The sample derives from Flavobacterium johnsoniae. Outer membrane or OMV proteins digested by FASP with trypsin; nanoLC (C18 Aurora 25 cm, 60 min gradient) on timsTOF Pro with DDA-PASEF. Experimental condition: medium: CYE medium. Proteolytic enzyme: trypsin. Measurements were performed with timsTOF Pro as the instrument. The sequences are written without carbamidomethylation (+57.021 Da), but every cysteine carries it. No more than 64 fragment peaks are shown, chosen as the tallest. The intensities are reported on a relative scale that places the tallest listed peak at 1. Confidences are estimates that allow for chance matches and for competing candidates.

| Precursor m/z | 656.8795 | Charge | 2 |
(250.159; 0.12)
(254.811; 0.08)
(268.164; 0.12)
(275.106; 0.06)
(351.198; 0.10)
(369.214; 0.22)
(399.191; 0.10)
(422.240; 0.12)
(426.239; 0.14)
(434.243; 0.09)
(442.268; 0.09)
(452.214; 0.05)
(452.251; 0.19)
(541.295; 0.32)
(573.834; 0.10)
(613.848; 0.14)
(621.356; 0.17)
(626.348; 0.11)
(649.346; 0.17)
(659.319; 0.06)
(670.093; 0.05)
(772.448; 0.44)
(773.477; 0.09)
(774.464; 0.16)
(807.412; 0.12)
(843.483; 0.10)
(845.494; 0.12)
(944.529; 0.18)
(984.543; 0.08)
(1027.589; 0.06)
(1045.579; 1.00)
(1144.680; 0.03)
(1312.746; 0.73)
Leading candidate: APVTTAPATEVKK
Est. probability: 99%
Mods: none
Monoisotopic mass: 1311.7398 Da
Precursor mass error: +3.5 ppm
Share of listed intensity explained: 70%
Bond coverage: 6 of 12
Protein's organism: Flavobacterium johnsoniae
Stretches of unproven order: P7-K13
Matched peaks: 250.159: b3-H2O; 268.164: b3; 351.198: b4-H2O; 369.214: b4; 422.240: y8 2+; 452.251: b5-H2O; 541.295: b6; 621.356: y12 2+; 626.348: internal-PATEVK; 772.448: y7; 843.483: y8; 944.529: y9; 1027.589: y10-H2O; 1045.579: y10; 1144.680: y11; 1312.746: precursor